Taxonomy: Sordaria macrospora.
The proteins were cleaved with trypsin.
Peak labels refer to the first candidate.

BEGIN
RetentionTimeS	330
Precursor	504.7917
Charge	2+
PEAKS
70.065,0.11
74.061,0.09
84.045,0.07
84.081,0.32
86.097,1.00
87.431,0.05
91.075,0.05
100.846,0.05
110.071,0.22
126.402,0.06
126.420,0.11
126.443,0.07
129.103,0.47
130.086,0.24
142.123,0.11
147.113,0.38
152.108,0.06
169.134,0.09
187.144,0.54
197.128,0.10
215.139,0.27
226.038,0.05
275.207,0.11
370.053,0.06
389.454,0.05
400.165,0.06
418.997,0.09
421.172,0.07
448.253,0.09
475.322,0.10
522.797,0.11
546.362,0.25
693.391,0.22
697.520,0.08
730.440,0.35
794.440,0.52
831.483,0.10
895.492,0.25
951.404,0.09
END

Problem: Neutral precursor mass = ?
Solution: 1007.569 Da; that is (m/z − 1.00728) times 2.

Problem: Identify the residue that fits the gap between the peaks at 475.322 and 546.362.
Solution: Here the gap is 71.040, a match for alanine (A) with its residue mass of 71.037.

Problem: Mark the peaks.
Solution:
ion	m/z
y1	147.113
y2	275.207
y4	475.322
y5	546.362
y6	693.391
y7	794.440
y8	895.492
y8++	448.253
b2	215.139
y1-H2O	129.103
y1-NH3	130.086
y7-CH4SO	730.440
b2-H2O	197.128
a2	187.144
internal-TTM[Oxidation]A	421.172
imm. T	74.061
imm. K-NH3	84.081
imm. L/I	86.097

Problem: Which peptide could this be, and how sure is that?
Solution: LTTM[Oxidation]ASLKK
Posterior probability: 99%

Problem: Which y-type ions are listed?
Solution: y1, y2, y4, y5, y6, y7 and y8.